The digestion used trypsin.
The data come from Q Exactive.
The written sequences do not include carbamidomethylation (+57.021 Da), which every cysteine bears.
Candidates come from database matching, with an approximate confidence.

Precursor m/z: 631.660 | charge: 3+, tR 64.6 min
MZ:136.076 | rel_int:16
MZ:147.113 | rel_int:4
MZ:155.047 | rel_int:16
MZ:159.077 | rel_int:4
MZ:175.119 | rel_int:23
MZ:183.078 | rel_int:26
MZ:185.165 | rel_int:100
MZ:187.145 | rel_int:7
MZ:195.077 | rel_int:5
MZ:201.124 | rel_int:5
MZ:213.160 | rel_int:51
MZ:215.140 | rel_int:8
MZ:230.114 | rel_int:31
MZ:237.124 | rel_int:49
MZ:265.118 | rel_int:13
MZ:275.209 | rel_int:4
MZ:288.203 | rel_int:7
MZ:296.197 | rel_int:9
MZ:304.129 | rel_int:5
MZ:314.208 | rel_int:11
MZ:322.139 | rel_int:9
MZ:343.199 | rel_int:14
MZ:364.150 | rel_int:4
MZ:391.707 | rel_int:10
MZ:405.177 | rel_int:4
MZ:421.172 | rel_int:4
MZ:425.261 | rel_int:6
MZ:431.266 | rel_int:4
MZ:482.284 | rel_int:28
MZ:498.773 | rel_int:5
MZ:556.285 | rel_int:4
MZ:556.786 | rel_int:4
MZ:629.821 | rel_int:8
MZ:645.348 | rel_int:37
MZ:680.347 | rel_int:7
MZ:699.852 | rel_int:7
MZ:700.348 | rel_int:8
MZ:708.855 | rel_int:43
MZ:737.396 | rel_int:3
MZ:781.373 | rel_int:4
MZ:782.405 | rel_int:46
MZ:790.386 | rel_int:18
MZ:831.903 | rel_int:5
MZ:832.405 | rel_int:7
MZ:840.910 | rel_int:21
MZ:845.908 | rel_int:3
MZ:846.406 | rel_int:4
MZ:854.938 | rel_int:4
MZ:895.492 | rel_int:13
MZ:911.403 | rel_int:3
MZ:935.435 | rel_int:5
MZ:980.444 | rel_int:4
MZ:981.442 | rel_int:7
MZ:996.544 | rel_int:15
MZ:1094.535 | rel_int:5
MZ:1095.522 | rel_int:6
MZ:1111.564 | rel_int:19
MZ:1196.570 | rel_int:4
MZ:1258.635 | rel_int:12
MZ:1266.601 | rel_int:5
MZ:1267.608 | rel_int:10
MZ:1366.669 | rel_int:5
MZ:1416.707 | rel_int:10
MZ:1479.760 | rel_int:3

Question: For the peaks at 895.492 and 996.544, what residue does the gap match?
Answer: The distance between the peaks is 101.052, which fits the residue mass of threonine (T), 101.048.

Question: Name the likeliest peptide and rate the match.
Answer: {"VLTYGTFDTLHYGHIR": 0.99}

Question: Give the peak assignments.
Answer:
175.119  y1
288.203  y2
425.261  y3
482.284  y4
645.348  y5
391.707  y6++
895.492  y7
996.544  y8
498.773  y8++
556.285  y9++
1258.635  y10
629.821  y10++
680.347  y11++
1416.707  y12
708.855  y12++
790.386  y13++
840.910  y14++
213.160  b2
314.208  b3
782.405  b7
1111.564  b10
1094.535  y9-NH3
699.852  y12-H2O++
700.348  y12-NH3++
831.903  y14-H2O++
832.405  y14-NH3++
296.197  b3-H2O
185.165  a2
159.077  int GT
187.145  int LT-CO
215.140  int LT
237.124  int TY-CO
265.118  int TY
304.129  int TYG-H2O
322.139  int TYG
364.150  int TFD
421.172  int GTFD
136.076  imm. Y
556.786  y9++ iso1

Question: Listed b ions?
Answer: b2, b3, b7 and b10.

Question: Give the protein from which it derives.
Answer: Glycerol-3-phosphate cytidylyltransferase (Pden_5025, A1BC41), residues 4 to 19.

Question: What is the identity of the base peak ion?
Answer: The peak at m/z 185.165 belongs to a2, i.e. the first 2 residues (VL), charge 1+, minus CO.